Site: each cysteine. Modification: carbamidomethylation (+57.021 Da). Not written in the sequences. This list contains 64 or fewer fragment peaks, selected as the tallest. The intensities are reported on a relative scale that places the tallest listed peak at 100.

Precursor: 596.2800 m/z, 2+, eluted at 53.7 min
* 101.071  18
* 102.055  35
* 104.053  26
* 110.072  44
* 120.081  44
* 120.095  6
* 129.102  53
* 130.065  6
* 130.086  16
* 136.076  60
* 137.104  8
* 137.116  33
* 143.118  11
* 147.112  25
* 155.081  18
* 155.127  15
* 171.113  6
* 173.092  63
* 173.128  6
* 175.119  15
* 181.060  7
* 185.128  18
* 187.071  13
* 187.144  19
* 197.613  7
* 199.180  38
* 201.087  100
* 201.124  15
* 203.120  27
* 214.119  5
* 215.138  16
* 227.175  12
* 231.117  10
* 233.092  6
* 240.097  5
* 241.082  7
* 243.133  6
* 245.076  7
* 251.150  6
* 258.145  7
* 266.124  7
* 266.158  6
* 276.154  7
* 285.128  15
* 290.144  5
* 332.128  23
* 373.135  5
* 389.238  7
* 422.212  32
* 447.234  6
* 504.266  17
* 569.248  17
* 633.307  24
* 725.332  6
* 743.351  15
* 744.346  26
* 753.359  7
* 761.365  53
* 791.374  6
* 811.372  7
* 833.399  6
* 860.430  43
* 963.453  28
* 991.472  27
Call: AQ(+0.98)MVQEDLEK
Estimated confidence: 99%
Mods: deamidation on Q2
Chemical formula: C49H82N12O20S
Calculated monoisotopic mass: 1190.5489 Da
Precursor error: -2.9 ppm
Bonds covered: 8 of 9
Species: Homo sapiens
Precursor neutral mass: 1190.545 Da
Order not shown by the fragments: A1-Q2
Ion assignments:
* 101.071  18 <immonium Q>
* 102.055  35 <immonium E>
* 104.053  26 <immonium M>
* 110.072  44 <?>
* 120.081  44 <?>
* 120.095  6 <?>
* 129.102  53 <y1-H2O>
* 130.065  6 <?>
* 130.086  16 <y1-NH3>
* 136.076  60 <?>
* 137.104  8 <?>
* 137.116  33 <?>
* 143.118  11 <?>
* 147.112  25 <y1>
* 155.081  18 <?>
* 155.127  15 <?>
* 171.113  6 <?>
* 173.092  63 <a2>
* 173.128  6 <?>
* 175.119  15 <?>
* 181.060  7 <?>
* 185.128  18 <?>
* 187.071  13 <?>
* 187.144  19 <?>
* 197.613  7 <?>
* 199.180  38 <?>
* 201.087  100 <b2>
* 201.124  15 <?>
* 203.120  27 <internal MV-CO>
* 214.119  5 <?>
* 215.138  16 <internal LE-CO>
* 227.175  12 <?>
* 231.117  10 <internal MV>
* 233.092  6 <?>
* 240.097  5 <?>
* 241.082  7 <?>
* 243.133  6 <internal LE>
* 245.076  7 <internal ED>
* 251.150  6 <?>
* 258.145  7 <y2-H2O>
* 266.124  7 <?>
* 266.158  6 <?>
* 276.154  7 <y2>
* 285.128  15 <?>
* 290.144  5 <?>
* 332.128  23 <b3>
* 373.135  5 <internal QED>
* 389.238  7 <y3>
* 422.212  32 <?>
* 447.234  6 <?>
* 504.266  17 <y4>
* 569.248  17 <?>
* 633.307  24 <y5>
* 725.332  6 <?>
* 743.351  15 <y6-H2O>
* 744.346  26 <y6-NH3>
* 753.359  7 <?>
* 761.365  53 <y6>
* 791.374  6 <?>
* 811.372  7 <?>
* 833.399  6 <?>
* 860.430  43 <y7>
* 963.453  28 <?>
* 991.472  27 <y8>

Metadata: The sample material stems from Homo sapiens. Conditions of this sample: material: formalin-fixed paraffin-embedded tumor tissue; clinical group: diffuse large B-cell lymphoma; mixed: patient tumor and super-SILAC cell line standard; extract: tryptic peptides, strong anion exchange fractionation. Digestion protease: trypsin. For these spectra the fragmentation method was HCD.